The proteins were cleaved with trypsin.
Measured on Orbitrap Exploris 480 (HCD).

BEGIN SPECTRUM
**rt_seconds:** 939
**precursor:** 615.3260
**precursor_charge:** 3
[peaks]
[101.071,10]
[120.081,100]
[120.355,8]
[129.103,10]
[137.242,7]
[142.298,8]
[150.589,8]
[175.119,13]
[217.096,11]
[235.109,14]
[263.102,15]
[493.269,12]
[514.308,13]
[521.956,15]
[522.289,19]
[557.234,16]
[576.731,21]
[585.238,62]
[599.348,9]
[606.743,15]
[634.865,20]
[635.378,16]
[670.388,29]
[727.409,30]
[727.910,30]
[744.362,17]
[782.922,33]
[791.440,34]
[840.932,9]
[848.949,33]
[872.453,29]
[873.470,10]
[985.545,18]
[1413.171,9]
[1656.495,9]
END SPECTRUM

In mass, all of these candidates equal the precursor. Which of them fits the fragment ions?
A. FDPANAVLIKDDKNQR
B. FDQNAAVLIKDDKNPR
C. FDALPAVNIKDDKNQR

B, i.e. FDQNAAVLIKDDKNPR. b and y ions matched to peaks: 4 for A, 13 for B and 4 for C.

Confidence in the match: 0.99
Peak labels:
  101.071 Imm-Q
  120.081 Imm-F
  175.119 y1
  235.109 a2
  263.102 b2
  493.269 y8(2+)
  514.308 y4
  599.348 y10(2+)
  634.865 y11(2+)
  670.388 y12(2+)
  727.409 y13(2+)
  727.910 y13(2+) 13C
  744.362 y6
  782.922 y14-NH3(2+)
  791.440 y14(2+)
  848.949 y15(2+)
  872.453 y7
  985.545 y8